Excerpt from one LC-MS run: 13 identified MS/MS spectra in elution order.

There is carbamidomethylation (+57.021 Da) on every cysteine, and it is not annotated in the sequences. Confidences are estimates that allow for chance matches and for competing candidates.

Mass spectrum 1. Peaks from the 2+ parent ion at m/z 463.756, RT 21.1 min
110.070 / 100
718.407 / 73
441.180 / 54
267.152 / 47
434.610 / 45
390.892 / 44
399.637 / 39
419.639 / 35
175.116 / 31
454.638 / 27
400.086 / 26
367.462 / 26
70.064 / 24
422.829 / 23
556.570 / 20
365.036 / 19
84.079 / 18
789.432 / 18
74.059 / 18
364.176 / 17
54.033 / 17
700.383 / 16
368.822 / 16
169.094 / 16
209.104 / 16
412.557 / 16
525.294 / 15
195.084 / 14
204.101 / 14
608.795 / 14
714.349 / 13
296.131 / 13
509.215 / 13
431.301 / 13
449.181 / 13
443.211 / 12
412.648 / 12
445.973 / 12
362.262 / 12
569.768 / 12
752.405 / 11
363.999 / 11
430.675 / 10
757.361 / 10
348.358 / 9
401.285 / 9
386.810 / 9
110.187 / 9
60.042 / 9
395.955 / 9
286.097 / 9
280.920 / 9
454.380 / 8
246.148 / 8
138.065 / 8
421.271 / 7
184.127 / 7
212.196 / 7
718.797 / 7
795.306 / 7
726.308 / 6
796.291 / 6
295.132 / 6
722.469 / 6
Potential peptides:
- HATSELLR: 0.90
Chemical formula: C39H67N13O13
Intensity explained: 23%
Taxon: Haloferax mediterranei
Neutral mass: 925.497 Da
Assigned peaks: 110.070 -> imm. H; 718.407 -> y6; 175.116 -> y1; 789.432 -> y7; 74.059 -> imm. T; 209.104 -> b2; 752.405 -> b7; 401.285 -> y3

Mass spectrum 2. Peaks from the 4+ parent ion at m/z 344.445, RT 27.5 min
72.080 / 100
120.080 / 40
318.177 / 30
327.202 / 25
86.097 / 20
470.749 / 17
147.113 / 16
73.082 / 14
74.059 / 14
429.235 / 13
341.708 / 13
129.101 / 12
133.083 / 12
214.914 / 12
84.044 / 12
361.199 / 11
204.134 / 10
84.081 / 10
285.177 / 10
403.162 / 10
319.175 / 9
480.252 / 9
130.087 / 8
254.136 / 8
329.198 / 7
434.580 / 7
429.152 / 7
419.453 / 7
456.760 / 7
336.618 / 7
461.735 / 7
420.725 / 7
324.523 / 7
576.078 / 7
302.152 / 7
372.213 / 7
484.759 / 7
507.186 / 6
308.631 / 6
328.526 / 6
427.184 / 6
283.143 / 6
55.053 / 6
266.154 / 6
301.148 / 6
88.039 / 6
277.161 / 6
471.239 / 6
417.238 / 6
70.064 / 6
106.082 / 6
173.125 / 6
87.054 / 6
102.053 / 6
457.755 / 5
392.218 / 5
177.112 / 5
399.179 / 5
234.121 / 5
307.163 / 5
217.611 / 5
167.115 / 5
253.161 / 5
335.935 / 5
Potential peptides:
- NRKPDVFTVNGK: 0.90
Chemical formula: C60H99N19O18
Intensity explained: 50%
Taxon: Haloferax mediterranei
Neutral mass: 1373.751 Da
Assigned peaks: 72.080 -> imm. V; 120.080 -> imm. F; 318.177 -> y3; 470.749 -> b8-H2O²⁺; 147.113 -> y1; 73.082 -> imm. V isotope; 74.059 -> y1²⁺; 429.235 -> b7²⁺; 129.101 -> y1-H2O; 204.134 -> y2; 84.081 -> imm. K-NH3; 480.252 -> y9-NH3²⁺; 130.087 -> y1-NH3; 420.725 -> b7-NH3²⁺; 301.148 -> y3-NH3; 88.039 -> imm. D; 471.239 -> b8-NH3²⁺; 417.238 -> y4; 70.064 -> imm. P; 87.054 -> a1

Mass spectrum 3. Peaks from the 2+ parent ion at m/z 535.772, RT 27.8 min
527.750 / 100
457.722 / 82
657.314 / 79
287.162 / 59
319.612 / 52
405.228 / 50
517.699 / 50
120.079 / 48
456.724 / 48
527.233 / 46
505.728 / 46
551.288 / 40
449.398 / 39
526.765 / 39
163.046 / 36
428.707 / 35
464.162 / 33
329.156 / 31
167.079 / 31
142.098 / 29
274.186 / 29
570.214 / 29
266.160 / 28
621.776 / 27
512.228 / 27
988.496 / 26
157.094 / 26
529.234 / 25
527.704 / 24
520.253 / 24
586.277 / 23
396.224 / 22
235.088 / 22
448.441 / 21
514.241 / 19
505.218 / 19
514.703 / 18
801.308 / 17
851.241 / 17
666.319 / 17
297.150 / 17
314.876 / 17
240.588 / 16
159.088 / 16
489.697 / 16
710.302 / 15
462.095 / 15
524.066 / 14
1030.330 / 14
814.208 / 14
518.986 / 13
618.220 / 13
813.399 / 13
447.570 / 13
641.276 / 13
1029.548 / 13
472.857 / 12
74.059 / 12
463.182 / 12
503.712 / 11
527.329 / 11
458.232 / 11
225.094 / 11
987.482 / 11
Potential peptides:
- GVTGVHDMVR: 0.99
Chemical formula: C44H75N15O14S
Intensity explained: 25%
Taxon: Haloferax mediterranei
Neutral mass: 1069.529 Da
Assigned peaks: 457.722 -> y8²⁺; 657.314 -> y5; 405.228 -> y3; 551.288 -> b6; 526.765 -> precursor-H2O²⁺; 329.156 -> y5²⁺; 274.186 -> y2; 520.253 -> y4; 396.224 -> b5-H2O; 666.319 -> b7; 813.399 -> y7; 74.059 -> imm. T

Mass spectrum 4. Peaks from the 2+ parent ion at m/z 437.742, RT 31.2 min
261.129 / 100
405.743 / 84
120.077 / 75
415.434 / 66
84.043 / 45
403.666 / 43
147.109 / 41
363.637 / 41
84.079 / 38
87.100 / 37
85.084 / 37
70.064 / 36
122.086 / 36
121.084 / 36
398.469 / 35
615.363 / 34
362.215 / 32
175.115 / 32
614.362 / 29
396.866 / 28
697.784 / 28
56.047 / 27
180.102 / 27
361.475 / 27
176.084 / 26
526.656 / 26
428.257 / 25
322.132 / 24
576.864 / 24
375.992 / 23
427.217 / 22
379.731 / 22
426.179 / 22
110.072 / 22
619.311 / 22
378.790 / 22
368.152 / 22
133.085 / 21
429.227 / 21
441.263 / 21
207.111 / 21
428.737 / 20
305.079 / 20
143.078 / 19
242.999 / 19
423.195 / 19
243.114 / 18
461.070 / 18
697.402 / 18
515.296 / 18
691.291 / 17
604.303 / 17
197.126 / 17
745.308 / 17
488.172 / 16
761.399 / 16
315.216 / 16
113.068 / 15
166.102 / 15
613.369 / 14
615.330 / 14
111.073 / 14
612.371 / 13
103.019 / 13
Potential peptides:
- LM(ox)VSPVGR: 0.90
Chemical formula: C37H67N11O11S
Intensity explained: 22%
Neutral mass: 873.469 Da
Assigned peaks: 261.129 -> b2; 405.743 -> precursor-CH4SO²⁺; 70.064 -> imm. P; 614.362 -> y6; 428.257 -> y4; 429.227 -> precursor-NH3²⁺; 428.737 -> precursor-H2O²⁺; 243.114 -> b2-H2O; 697.402 -> y7-CH4SO; 515.296 -> y5; 761.399 -> y7

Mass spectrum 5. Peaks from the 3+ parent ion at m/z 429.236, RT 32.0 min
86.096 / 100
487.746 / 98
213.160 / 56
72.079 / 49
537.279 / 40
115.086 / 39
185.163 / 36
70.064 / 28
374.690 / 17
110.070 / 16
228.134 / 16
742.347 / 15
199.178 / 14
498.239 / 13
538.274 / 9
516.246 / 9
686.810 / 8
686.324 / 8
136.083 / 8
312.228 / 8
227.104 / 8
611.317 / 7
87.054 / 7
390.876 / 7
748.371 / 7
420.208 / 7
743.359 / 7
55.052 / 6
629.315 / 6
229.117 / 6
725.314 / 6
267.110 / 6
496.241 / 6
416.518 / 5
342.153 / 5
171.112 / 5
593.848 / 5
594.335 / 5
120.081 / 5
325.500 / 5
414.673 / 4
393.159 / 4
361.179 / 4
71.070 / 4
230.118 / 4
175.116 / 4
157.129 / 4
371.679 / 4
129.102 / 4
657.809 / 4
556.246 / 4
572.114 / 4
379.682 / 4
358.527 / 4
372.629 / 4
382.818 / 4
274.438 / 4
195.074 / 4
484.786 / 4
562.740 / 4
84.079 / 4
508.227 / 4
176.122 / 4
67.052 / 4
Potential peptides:
- VLVPEHLHEGR: 0.90
Chemical formula: C57H92N18O16
Intensity explained: 60%
Taxon: Haloferax mediterranei
Neutral mass: 1284.686 Da
Assigned peaks: 86.096 -> imm. L/I; 487.746 -> y8²⁺; 213.160 -> b2; 72.079 -> imm. V; 537.279 -> y9²⁺; 185.163 -> a2; 70.064 -> imm. P; 374.690 -> y6²⁺; 110.070 -> imm. H; 498.239 -> y4; 312.228 -> b3; 611.317 -> y5; 748.371 -> y6; 361.179 -> y3; 175.116 -> y1

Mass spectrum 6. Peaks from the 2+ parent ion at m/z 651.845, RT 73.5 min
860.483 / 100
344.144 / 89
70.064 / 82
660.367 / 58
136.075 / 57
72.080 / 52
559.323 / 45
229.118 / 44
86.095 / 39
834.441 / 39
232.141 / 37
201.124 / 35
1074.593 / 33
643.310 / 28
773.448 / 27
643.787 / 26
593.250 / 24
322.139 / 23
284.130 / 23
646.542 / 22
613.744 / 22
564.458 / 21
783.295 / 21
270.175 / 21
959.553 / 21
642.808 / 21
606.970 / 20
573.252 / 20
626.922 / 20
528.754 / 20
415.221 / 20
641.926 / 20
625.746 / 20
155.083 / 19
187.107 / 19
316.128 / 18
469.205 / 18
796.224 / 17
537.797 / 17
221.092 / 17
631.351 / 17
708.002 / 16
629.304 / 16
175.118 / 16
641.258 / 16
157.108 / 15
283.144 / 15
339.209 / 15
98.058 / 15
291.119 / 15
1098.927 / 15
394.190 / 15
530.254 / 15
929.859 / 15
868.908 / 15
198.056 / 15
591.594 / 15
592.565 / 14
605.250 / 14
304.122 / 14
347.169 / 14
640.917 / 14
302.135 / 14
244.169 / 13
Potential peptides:
- DIDVSLTIVDGR: 0.90
Chemical formula: C55H95N15O21
Intensity explained: 42%
Taxon: Haloferax mediterranei
Neutral mass: 1301.675 Da
Assigned peaks: 860.483 -> y8; 344.144 -> b3; 660.367 -> y6; 72.080 -> imm. V; 559.323 -> y5; 229.118 -> b2; 86.095 -> imm. L/I; 232.141 -> y2; 201.124 -> a2; 1074.593 -> y10; 773.448 -> y7; 959.553 -> y9; 415.221 -> int IDVS; 537.797 -> y10²⁺; 175.118 -> y1; 157.108 -> y1-H2O; 530.254 -> b5; 347.169 -> y3; 302.135 -> int DVS

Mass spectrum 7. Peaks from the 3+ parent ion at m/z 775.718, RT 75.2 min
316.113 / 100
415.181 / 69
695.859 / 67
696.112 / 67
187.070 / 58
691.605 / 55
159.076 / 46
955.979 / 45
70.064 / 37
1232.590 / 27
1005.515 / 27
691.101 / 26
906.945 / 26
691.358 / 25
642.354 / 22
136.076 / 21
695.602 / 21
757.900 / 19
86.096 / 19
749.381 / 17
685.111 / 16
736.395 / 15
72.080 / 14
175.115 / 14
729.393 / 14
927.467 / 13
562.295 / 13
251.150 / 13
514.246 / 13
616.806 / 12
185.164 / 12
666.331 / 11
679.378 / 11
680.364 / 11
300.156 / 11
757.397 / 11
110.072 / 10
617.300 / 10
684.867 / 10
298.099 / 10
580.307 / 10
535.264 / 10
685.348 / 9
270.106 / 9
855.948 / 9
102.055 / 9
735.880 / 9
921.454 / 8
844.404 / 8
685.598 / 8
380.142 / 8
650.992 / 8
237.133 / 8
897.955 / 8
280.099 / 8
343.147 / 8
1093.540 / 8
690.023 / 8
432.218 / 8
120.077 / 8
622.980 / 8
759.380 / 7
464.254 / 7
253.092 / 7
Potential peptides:
- DAEVVETIHVPGAYDSPLAADR: 0.90
Chemical formula: C101H157N27O36
Intensity explained: 50%
Taxon: Haloferax mediterranei
Neutral mass: 2324.132 Da
Assigned peaks: 316.113 -> b3; 415.181 -> b4; 187.070 -> b2; 159.076 -> a2; 955.979 -> y18²⁺; 70.064 -> imm. P; 1232.590 -> y12; 1005.515 -> y19²⁺; 642.354 -> y6; 136.076 -> imm. Y; 86.096 -> imm. L/I; 72.080 -> imm. V; 729.393 -> y7; 251.150 -> int IH; 514.246 -> b5; 616.806 -> y12²⁺; 666.331 -> y13²⁺; 300.156 -> int AEV; 110.072 -> imm. H; 298.099 -> b3-H2O; 102.055 -> imm. E; 844.404 -> y8; 237.133 -> int HV; 1093.540 -> b10; 432.218 -> y4

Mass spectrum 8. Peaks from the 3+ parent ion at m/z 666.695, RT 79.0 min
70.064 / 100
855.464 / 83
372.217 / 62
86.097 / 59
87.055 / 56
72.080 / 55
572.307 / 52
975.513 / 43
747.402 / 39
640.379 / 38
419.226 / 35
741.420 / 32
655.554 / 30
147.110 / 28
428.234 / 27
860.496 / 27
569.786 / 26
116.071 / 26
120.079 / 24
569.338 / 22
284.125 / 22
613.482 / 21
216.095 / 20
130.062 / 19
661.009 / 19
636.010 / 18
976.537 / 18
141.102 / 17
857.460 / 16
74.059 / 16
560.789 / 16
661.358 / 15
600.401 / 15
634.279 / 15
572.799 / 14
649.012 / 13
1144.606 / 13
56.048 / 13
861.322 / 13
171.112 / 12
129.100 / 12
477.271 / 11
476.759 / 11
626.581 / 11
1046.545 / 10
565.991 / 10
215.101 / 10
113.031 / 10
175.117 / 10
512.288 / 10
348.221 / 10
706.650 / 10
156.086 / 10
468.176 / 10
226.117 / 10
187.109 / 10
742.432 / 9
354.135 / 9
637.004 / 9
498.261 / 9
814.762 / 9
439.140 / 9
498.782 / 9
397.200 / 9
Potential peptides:
- VRDVVATNPADIFDLPQK: 0.99
Chemical formula: C89H144N24O28
Intensity explained: 68%
Taxon: Haloferax mediterranei
Neutral mass: 1997.063 Da
Assigned peaks: 70.064 -> imm. P; 855.464 -> b8; 372.217 -> y3; 86.097 -> imm. L/I; 87.055 -> imm. N; 72.080 -> imm. V; 572.307 -> y10²⁺; 975.513 -> y8; 747.402 -> y6; 640.379 -> b6; 419.226 -> b8-H2O²⁺; 741.420 -> b7; 147.110 -> y1; 428.234 -> b8²⁺; 860.496 -> y7; 569.786 -> b11²⁺; 120.079 -> b2-NH3²⁺; 569.338 -> b5; 284.125 -> int PAD; 216.095 -> int TN; 661.009 -> precursor-NH3³⁺; 74.059 -> y1²⁺; 560.789 -> b11-H2O²⁺; 171.112 -> int VA; 129.100 -> y1-H2O; 476.759 -> b9²⁺; 1046.545 -> y9; 215.101 -> int DV; 512.288 -> b10²⁺; 226.117 -> int PQ

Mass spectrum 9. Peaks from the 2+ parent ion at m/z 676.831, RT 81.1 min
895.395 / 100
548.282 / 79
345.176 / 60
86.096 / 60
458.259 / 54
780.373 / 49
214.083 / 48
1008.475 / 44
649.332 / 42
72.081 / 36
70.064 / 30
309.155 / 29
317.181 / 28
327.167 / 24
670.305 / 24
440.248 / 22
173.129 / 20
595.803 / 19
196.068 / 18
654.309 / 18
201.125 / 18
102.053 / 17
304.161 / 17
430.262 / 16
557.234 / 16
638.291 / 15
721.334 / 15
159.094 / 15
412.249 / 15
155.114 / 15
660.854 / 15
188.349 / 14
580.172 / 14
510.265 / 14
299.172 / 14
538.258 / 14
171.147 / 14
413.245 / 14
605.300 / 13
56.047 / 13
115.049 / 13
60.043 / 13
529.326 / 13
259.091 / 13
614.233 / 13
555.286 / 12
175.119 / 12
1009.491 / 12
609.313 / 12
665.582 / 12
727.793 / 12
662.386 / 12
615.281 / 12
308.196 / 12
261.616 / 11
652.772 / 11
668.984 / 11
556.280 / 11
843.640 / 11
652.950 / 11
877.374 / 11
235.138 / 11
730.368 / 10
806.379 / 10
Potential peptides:
- GSSLLDMTPFER: 0.99
Chemical formula: C58H93N15O20S
Intensity explained: 52%
Taxon: Haloferax mediterranei
Neutral mass: 1351.647 Da
Assigned peaks: 895.395 -> y7; 548.282 -> y4; 345.176 -> b4; 86.096 -> imm. L/I; 458.259 -> b5; 780.373 -> y6; 214.083 -> b3-H2O; 1008.475 -> y8; 649.332 -> y5; 70.064 -> imm. P; 317.181 -> a4; 327.167 -> b4-H2O; 440.248 -> b5-H2O; 102.053 -> imm. E; 304.161 -> y2; 430.262 -> a5; 60.043 -> imm. S; 175.119 -> y1

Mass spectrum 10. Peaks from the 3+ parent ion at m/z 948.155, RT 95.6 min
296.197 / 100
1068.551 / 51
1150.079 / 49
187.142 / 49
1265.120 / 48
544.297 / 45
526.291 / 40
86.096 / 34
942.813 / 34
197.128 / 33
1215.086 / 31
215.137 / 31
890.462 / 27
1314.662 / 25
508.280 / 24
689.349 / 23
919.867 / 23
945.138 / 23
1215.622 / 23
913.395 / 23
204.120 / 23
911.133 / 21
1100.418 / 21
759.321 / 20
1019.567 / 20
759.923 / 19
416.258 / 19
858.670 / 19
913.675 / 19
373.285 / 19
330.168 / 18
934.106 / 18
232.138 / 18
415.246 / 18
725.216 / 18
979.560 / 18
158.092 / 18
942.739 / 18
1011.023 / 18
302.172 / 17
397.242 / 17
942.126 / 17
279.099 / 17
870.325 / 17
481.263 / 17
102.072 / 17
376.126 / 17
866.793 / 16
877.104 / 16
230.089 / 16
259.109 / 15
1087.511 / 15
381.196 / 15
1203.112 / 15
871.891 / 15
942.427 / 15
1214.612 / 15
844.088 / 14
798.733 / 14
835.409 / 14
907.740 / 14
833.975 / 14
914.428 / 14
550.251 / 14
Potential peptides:
- ITVTEYDQLDEGIDLTGHEVIVAVGR: 0.90
Chemical formula: C124H200N32O44
Intensity explained: 49%
Taxon: Haloferax mediterranei
Neutral mass: 2841.443 Da
Assigned peaks: 296.197 -> b3-H2O; 1068.551 -> y20²⁺; 1150.079 -> y21²⁺; 187.142 -> a2; 1265.120 -> y23²⁺; 544.297 -> b5; 526.291 -> b5-H2O; 86.096 -> imm. L/I; 197.128 -> b2-H2O; 215.137 -> b2; 890.462 -> y17²⁺; 1314.662 -> y24²⁺; 689.349 -> b6-H2O; 1019.567 -> y10-NH3; 759.923 -> y15-NH3²⁺; 232.138 -> y2; 979.560 -> y9; 158.092 -> y1-NH3; 1011.023 -> y19²⁺; 302.172 -> int TVT; 397.242 -> b4-H2O; 279.099 -> int YD; 1214.612 -> y22²⁺

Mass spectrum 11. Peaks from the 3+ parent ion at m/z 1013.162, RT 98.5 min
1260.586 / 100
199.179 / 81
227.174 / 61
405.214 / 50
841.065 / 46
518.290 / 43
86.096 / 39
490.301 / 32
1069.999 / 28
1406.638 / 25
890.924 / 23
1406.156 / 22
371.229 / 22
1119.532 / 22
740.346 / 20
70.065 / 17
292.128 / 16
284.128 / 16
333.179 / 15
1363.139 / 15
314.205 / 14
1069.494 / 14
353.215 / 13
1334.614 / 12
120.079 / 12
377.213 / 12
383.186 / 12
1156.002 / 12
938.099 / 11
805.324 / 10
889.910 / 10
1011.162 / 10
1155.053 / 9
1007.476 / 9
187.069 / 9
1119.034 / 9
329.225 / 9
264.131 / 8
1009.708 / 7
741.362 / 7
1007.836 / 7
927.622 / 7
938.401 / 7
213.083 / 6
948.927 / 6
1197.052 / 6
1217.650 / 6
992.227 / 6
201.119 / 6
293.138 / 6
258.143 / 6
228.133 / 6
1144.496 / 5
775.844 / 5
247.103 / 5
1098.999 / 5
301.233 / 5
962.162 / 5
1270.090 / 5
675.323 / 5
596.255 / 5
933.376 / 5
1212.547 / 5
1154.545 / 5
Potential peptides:
- IISGFPDAVIEDPEFTDETRPLFDGEK: 0.90
Chemical formula: C137H205N31O47
Intensity explained: 65%
Taxon: Haloferax mediterranei
Neutral mass: 3036.464 Da
Assigned peaks: 1260.586 -> y22²⁺; 199.179 -> a2; 227.174 -> b2; 405.214 -> int ISGF; 518.290 -> b5; 86.096 -> imm. L/I; 490.301 -> a5; 1069.999 -> y18²⁺ isotope; 890.924 -> y15²⁺; 1406.156 -> y25²⁺; 371.229 -> b4; 1119.532 -> y19²⁺ isotope; 70.065 -> imm. P; 292.128 -> int SGF; 333.179 -> y3; 314.205 -> b3; 1069.494 -> y18²⁺; 353.215 -> b4-H2O; 120.079 -> imm. F; 1155.053 -> y20²⁺ isotope; 1007.476 -> precursor-NH3³⁺; 187.069 -> int DA; 1119.034 -> y19²⁺; 258.143 -> y2-H2O; 1154.545 -> y20²⁺

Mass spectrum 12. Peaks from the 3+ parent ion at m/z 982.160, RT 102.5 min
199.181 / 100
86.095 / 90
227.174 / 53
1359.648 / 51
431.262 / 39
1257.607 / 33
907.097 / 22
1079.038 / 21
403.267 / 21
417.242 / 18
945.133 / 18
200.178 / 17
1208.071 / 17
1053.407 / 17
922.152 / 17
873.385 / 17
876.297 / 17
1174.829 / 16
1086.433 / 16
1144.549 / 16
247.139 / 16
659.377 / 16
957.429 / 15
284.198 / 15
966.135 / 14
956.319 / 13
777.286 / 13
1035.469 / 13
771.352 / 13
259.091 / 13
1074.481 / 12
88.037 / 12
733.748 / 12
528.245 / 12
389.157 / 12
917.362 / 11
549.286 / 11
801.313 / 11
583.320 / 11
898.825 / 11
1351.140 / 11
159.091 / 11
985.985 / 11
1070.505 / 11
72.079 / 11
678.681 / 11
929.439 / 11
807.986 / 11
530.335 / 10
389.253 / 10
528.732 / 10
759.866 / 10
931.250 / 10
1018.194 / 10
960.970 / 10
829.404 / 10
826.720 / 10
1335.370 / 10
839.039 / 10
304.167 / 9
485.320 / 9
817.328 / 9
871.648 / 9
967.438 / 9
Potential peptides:
- ILGFVEESVIESDRVDDETLDHWLK: 0.90
Chemical formula: C131H202N32O45
Intensity explained: 48%
Taxon: Haloferax mediterranei
Neutral mass: 2943.458 Da
Assigned peaks: 199.181 -> a2; 86.095 -> imm. L/I; 227.174 -> b2; 1359.648 -> y23²⁺; 431.262 -> b4; 1257.607 -> y21²⁺; 1079.038 -> y18²⁺; 1208.071 -> y20²⁺; 659.377 -> b6; 284.198 -> b3; 259.091 -> int EE; 1351.140 -> y23-NH3²⁺; 159.091 -> imm. W; 985.985 -> y16²⁺; 1070.505 -> y18-NH3²⁺; 72.079 -> imm. V; 929.439 -> y15²⁺; 530.335 -> b5; 304.167 -> int GFV

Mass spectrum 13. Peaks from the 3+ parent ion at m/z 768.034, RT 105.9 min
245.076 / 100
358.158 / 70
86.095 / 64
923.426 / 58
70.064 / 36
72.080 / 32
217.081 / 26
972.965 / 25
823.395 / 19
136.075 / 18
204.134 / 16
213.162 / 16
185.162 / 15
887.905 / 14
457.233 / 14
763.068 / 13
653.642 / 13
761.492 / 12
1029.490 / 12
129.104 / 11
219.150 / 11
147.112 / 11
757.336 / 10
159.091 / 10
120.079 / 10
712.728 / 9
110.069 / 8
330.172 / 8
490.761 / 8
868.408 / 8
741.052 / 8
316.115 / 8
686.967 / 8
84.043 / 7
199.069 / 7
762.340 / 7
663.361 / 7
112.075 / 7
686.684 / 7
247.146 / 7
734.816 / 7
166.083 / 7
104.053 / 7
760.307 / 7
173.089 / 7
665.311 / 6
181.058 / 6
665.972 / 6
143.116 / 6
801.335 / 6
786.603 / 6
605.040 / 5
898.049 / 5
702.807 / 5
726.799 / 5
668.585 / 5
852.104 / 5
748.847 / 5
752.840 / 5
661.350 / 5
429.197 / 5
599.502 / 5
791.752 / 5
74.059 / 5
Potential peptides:
- DELVAEAEDHIDDAVEYAIGK: 0.90
Chemical formula: C99H152N24O39
Intensity explained: 60%
Taxon: Haloferax mediterranei
Neutral mass: 2301.080 Da
Assigned peaks: 245.076 -> b2; 358.158 -> b3; 86.095 -> imm. L/I; 923.426 -> y17²⁺; 72.080 -> imm. V; 217.081 -> a2; 972.965 -> y18²⁺; 823.395 -> y15²⁺; 136.075 -> imm. Y; 204.134 -> y2; 887.905 -> y16²⁺; 457.233 -> b4; 1029.490 -> y19²⁺; 129.104 -> y1-H2O; 147.112 -> y1; 110.069 -> imm. H; 330.172 -> a3; 316.115 -> int AED; 762.340 -> b14²⁺; 726.799 -> b13²⁺; 74.059 -> y1²⁺

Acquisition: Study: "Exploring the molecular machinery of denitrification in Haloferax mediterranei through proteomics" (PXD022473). The analysed material came from Haloferax mediterranei ATCC 33500. Experimental condition: strain: R-4 (ATCC 33500); material: membrane fraction (detergent micelles); genotype: wild type; treatment: anaerobic with 50 mM nitrate (denitrifying); time: 6 days anaerobic incubation; medium: 20% salt water with 0.5% yeast extract; extract: Triton X-100 solubilised membrane proteins; method: reversed-phase peptide LC, positive ESI QTOF, Auto MS/MS. Proteins were cut into peptides with trypsin. Fragmented by CID.